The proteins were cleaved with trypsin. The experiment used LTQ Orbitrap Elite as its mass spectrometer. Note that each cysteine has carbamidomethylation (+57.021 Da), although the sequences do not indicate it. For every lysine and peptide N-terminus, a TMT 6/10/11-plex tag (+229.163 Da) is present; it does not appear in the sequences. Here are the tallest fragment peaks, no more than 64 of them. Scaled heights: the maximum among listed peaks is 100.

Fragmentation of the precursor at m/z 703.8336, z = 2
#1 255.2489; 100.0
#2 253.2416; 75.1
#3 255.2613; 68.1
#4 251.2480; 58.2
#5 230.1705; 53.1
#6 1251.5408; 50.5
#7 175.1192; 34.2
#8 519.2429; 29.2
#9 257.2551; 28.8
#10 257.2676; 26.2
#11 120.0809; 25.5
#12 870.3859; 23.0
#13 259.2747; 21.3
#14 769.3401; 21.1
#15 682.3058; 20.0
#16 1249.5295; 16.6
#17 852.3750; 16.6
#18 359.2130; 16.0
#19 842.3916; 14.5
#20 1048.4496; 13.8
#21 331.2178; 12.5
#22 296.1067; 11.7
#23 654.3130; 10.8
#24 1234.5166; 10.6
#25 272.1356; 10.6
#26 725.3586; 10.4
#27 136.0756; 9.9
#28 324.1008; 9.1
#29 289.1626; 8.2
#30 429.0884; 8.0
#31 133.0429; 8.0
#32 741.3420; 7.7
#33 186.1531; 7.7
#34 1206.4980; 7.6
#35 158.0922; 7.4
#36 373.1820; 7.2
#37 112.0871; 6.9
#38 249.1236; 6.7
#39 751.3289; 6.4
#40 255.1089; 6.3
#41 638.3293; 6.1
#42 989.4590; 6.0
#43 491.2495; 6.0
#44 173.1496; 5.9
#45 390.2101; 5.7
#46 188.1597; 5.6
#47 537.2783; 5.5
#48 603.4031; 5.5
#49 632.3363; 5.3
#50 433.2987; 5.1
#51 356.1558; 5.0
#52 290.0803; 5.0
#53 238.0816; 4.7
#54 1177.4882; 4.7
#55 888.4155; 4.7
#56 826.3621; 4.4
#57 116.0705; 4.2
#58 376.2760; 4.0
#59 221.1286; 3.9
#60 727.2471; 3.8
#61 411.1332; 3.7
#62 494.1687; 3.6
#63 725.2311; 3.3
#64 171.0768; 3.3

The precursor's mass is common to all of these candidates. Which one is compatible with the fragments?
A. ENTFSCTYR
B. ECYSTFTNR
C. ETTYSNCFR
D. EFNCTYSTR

B, ECYSTFTNR. The counts of b and y ions that match are 3 for A, 13 for B, 3 for C and 3 for D.

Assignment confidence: 0.99
Peak assignments:
  230.1705 intact tag
  175.1192 y1
  519.2429 b2
  120.0809 imm F
  870.3859 b5
  769.3401 b4
  682.3058 b3
  852.3750 b5-H2O
  359.2130 b1
  842.3916 a5
  1048.4496 y8
  331.2178 a1
  654.3130 a3
  272.1356 y2-NH3
  725.3586 y6
  136.0756 imm Y
  289.1626 y2
  133.0429 imm C(cam)
  741.3420 a4
  158.0922 y1-NH3
  373.1820 y3-NH3
  112.0871 imm R-NH3
  751.3289 b4-H2O
  638.3293 y5
  491.2495 a2
  390.2101 y3
  537.2783 y4
  888.4155 y7
  411.1332 int(CYS)